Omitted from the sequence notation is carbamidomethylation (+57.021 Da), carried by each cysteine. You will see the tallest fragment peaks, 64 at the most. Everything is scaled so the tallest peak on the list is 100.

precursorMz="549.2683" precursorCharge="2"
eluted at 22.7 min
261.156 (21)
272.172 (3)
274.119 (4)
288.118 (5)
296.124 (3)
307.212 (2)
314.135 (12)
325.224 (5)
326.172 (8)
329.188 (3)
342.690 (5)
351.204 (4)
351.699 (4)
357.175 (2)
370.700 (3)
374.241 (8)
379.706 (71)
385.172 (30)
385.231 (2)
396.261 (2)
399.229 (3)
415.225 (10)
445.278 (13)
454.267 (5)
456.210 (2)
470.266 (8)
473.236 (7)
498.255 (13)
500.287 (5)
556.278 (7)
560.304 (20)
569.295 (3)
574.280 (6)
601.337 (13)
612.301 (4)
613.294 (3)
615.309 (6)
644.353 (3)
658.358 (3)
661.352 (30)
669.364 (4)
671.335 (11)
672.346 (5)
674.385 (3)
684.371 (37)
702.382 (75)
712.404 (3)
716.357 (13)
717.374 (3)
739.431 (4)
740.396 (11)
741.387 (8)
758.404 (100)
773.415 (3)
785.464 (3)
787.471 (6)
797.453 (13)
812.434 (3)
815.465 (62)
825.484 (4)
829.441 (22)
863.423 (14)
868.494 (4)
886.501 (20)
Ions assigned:
  272.172 y2 +PR
  500.287 y4 +EV
  615.309 y5 +D
  716.357 y6 +T
  863.423 y7 +F
Candidate sequences:
  SFFTDEVPR, 0.90
Formula: C50H72N12O16
Theoretical neutral mass: 1096.5189 Da
Precursor error: +2.8 ppm
Share of listed intensity explained: 5%
Bonds covered: 5 of 8
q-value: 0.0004
Order not fixed by the main ion series: S1-F2, E6-V7, P8-R9
Probably co-isolated: KPVEFTIAPTDAINK, charge 3, m/z 548.64; its peaks: y2 261.156, b3 325.224, y3 374.241, y4 445.278, b4 454.267, y5 560.304, b5 601.337, y6 661.352, b6 702.382, y7 758.404, b7 815.465, y8 829.441, b8 886.501

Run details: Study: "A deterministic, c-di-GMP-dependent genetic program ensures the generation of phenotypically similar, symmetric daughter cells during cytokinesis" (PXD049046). This sample is of Myxococcus xanthus origin. Recorded for this sample: material: cells; treatment: biotin 100 µM and cephalexin 35 µg/ml; time: 4 h; medium: 1% CTT liquid medium; extract: streptavidin enrichment of biotinylated proteins, on-bead tryptic digest. Peptides were generated by digestion with trypsin. Mass spectrometer Orbitrap Exploris 480, fragmentation HCD.